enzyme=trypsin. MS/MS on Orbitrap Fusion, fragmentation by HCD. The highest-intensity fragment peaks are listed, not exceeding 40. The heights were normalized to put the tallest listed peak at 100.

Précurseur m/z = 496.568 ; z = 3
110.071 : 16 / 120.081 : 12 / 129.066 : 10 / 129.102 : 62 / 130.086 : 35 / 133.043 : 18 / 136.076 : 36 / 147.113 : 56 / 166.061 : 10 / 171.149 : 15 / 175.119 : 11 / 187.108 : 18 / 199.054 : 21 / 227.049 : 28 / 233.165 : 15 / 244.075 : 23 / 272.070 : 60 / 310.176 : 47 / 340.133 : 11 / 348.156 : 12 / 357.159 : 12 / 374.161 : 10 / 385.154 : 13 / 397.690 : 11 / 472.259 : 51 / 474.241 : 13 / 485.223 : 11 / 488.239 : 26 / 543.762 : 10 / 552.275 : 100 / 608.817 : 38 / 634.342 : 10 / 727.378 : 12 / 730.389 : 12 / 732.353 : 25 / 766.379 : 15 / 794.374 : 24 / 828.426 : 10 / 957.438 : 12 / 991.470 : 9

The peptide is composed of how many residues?
Peptide length = 12 residues.

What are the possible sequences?
1) C(cam)Q(-nh3)IC(cam)GRPHSVYK [90%]

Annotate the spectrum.
y9²⁺ at 552.28; y1-H2O at 129.10; b2 at 272.07; y1 at 147.11; y8²⁺ at 472.26; y2 at 310.18; y10²⁺ at 608.82; Imm-Y at 136.08; y1-NH3 at 130.09; a2 at 244.08; a1 at 133.04; internal SV at 187.11; Imm-H at 110.07; b3 at 385.15; a3 at 357.16; y6 at 730.39; y9-NH3²⁺ at 543.76; internal C(cam)GR at 374.16

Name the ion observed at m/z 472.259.
Peak at m/z 472.259, assigned y8²⁺: the last 8 residues (GRPHSVYK), charge 2+.

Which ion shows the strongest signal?
The ion observed at m/z 552.275 is y9²⁺. It represents the last 9 residues (CGRPHSVYK), charge 2+.